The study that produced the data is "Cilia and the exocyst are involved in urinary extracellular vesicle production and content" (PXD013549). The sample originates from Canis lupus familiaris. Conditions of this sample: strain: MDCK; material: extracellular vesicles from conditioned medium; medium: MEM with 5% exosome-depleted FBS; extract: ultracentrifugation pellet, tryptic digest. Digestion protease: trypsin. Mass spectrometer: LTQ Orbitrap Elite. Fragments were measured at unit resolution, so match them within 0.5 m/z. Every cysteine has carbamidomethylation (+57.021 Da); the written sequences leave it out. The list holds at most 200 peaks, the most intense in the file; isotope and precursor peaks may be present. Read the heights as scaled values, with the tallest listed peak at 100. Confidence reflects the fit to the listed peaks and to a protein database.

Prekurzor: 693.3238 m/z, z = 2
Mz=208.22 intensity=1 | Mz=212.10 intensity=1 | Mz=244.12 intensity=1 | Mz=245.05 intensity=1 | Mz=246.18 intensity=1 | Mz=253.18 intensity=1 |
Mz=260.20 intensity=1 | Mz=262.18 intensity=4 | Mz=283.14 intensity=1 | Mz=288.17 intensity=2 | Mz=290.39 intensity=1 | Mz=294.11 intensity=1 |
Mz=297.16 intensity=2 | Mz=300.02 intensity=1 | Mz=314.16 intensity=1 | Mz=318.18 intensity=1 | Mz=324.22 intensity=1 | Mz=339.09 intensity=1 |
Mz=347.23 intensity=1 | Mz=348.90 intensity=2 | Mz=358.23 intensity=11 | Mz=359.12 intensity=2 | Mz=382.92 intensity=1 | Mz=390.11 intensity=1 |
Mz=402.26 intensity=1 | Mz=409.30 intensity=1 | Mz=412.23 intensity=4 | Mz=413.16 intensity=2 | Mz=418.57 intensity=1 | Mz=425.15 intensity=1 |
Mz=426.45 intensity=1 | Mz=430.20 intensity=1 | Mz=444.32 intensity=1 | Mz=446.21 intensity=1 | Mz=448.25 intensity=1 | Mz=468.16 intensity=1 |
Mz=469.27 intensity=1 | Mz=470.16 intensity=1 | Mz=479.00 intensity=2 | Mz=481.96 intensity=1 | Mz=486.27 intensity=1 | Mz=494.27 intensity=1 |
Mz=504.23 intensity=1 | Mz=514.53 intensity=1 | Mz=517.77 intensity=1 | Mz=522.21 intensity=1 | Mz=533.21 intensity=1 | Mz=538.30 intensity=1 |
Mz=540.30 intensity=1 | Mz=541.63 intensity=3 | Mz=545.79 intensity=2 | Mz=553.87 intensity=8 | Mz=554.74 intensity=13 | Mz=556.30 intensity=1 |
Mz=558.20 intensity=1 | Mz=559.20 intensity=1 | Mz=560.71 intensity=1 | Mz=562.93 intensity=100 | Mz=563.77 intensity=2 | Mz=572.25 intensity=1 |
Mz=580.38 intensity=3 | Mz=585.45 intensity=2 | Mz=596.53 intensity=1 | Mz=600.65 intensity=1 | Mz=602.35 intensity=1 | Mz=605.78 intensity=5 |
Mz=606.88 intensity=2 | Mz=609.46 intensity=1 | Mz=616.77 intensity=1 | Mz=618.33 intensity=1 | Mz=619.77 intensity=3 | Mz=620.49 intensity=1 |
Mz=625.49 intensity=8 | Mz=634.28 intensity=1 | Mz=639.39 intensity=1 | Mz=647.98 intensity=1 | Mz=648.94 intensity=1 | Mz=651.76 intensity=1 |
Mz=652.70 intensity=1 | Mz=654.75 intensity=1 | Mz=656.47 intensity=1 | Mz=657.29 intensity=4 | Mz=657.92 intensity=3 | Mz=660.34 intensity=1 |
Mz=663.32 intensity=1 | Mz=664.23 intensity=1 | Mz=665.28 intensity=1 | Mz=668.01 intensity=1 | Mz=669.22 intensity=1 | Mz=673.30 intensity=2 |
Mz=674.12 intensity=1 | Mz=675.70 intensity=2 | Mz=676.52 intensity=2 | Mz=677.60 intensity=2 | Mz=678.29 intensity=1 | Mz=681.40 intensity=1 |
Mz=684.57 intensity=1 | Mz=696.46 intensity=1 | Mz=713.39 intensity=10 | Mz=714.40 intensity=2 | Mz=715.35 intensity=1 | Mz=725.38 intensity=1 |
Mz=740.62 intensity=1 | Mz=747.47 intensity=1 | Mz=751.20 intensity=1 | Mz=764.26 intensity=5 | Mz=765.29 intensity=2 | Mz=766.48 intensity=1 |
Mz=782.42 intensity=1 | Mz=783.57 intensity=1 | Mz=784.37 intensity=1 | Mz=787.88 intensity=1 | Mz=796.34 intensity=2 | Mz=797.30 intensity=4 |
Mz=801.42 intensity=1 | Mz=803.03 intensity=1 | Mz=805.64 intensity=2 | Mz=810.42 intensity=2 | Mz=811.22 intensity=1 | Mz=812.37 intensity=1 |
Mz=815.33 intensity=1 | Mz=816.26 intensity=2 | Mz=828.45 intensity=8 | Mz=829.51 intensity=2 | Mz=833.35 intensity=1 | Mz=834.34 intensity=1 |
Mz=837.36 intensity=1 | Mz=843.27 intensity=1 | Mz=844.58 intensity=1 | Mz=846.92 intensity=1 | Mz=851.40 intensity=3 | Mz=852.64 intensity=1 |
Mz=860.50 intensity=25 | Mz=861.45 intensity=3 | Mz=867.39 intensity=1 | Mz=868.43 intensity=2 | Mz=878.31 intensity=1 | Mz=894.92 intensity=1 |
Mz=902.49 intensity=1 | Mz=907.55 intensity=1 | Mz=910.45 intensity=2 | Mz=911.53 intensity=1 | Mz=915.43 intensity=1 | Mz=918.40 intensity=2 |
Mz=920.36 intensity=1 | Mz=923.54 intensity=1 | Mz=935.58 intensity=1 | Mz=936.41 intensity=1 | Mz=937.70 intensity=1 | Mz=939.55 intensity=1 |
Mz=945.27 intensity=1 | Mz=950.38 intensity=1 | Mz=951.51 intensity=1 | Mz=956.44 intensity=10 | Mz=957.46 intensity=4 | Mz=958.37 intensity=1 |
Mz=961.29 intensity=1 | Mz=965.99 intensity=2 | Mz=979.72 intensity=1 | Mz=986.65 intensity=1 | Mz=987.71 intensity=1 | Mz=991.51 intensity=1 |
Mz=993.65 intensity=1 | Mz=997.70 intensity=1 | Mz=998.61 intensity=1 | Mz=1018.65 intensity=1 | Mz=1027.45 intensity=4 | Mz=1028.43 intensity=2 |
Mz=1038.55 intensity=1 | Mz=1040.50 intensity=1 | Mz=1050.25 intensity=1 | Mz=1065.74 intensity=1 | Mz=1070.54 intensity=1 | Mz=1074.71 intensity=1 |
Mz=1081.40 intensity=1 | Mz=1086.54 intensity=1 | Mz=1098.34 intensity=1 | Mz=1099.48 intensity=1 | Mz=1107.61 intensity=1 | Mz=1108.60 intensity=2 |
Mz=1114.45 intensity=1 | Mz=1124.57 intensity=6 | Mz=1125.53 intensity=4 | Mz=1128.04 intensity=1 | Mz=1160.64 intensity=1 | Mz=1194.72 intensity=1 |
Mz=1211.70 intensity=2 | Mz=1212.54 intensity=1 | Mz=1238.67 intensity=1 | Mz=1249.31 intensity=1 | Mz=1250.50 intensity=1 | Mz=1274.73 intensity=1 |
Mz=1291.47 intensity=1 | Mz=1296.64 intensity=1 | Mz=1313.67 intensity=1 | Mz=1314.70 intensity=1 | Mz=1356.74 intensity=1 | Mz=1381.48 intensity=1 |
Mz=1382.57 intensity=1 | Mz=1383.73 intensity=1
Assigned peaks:
- 585.45: y4
- 713.39: y5
- 828.45: y6
- 956.44: y7
- 1027.45: y8
- 1124.57: y9
- 562.93: y9^2
- 619.77: y10^2
- 262.18: b2
- 1211.70: b10
- 553.87: y9-H2O^2
- 412.23: b4-H2O
- 413.16: b4-H2O+i
- 714.40: y5+i
- 829.51: y6+i
- 957.46: y7+i
- 1028.43: y8+i
- 1125.53: y9+i
- 1212.54: b10+i
Candidates:
#1 FNPAQDQCHIR: 0.99
Mods: only the fixed ones | Chemical formula: C58H88N20O18S | Calculated monoisotopic mass: 1384.6306 Da | Share of listed intensity explained: 45% | Bonds covered: 8 of 10 | Stretches of unproven order: C8-I10